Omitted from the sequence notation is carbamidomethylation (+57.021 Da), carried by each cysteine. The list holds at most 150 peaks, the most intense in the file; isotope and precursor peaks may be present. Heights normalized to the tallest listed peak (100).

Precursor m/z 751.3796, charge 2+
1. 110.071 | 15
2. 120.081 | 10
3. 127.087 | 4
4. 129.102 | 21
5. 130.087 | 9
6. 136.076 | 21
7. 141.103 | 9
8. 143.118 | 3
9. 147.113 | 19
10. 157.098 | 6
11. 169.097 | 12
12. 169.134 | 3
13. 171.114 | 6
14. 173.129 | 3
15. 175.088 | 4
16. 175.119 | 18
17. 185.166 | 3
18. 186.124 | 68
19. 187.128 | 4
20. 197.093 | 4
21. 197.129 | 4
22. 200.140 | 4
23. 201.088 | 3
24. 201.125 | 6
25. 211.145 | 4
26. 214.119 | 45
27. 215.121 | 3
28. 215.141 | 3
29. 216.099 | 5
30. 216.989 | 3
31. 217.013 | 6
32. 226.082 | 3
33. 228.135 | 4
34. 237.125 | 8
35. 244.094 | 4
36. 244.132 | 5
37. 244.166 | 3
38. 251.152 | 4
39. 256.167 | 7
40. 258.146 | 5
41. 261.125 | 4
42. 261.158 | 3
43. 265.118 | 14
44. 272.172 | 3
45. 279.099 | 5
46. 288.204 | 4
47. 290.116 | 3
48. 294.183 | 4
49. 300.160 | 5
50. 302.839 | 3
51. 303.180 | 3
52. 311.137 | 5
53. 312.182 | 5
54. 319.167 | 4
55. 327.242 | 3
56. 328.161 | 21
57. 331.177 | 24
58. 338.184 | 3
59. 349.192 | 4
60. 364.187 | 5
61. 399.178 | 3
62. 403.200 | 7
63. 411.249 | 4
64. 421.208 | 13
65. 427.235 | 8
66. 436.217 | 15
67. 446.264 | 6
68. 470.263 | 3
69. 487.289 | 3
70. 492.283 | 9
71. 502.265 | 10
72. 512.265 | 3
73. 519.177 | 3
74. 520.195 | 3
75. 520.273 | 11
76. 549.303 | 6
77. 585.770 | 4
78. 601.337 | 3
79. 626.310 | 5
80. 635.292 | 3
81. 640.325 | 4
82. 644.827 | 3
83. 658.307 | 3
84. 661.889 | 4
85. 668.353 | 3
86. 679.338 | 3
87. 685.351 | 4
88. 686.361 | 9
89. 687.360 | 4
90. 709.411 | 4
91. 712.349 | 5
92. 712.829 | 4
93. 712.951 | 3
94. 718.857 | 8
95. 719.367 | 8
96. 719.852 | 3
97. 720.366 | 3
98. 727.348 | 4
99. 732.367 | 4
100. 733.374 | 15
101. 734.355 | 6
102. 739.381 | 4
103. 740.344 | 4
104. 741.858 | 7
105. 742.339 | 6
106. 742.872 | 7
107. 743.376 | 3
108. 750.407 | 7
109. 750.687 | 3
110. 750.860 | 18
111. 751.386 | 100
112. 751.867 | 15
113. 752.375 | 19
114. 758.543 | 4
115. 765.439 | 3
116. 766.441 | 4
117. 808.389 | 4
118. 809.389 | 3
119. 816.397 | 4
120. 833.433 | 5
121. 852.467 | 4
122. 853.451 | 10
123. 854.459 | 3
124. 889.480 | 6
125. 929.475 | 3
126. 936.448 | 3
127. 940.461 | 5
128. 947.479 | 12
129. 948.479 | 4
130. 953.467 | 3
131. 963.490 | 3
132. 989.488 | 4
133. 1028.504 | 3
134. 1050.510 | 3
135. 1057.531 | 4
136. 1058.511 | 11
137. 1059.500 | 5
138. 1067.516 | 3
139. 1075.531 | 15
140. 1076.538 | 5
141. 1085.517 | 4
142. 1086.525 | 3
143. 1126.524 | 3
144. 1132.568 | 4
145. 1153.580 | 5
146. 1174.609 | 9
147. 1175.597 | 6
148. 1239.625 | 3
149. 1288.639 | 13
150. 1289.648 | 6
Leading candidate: NVNVQNFHISW(ox)K 90%
Mods: oxidation on W11 | Molecular formula: C68H100N20O19 | Calculated monoisotopic mass: 1500.7474 Da | Mass error: -1.8 ppm | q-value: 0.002 | From protein: Alpha-actinin-4 (Actn4, P57780) | Protein positions: 183-194 | Species: Mus musculus | Measured neutral mass: 1500.745 Da
Annotated peaks: 147.113 is y1 | 349.192 is y2 | 436.217 is y3 | 549.303 is y4 | 686.361 is y5 | 833.433 is y6 | 947.479 is y7 | 1075.531 is y8 | 1174.609 is y9 | 1288.639 is y10 | 644.827 is y10^2+ | 214.119 is b2 | 328.161 is b3 | 427.235 is b4 | 816.397 is b7 | 953.467 is b8 | 1153.580 is b10 | 129.102 is y1-H2O | 130.087 is y1-NH3 | 331.177 is y2-H2O | 668.353 is y5-H2O | 929.475 is y7-H2O | 1057.531 is y8-H2O | 1058.511 is y8-NH3 | 685.351 is y11-H2O^2+ | 197.093 is b2-NH3 | 311.137 is b3-NH3 | 936.448 is b8-NH3 | 186.124 is a2 | 742.872 is precursor-NH3^2+ | 751.386 is precursor^2+ | 173.129 is internal IS-CO | 200.140 is internal VQ-CO | 201.125 is internal IS | 228.135 is internal VQ | 251.152 is internal HI | 290.116 is internal SW(ox) | 338.184 is internal HIS | 399.178 is internal NFH | 403.200 is internal ISW(ox) | 512.265 is internal NFHI | 110.071 is imm. H | 120.081 is imm. F | 187.128 is a2 iso1 | 215.121 is b2 iso1 | 687.360 is y5 iso1 | 743.376 is precursor-NH3^2+ iso1 | 948.479 is y7 iso1 | 1076.538 is y8 iso1 | 1289.648 is y10 iso1

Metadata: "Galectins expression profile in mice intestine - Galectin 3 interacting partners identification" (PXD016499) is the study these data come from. organism=Mus musculus. Conditions of this sample: strain: C57BL/6; material: jejunum enterocytes. Enzyme: trypsin. Peptides were fragmented with HCD.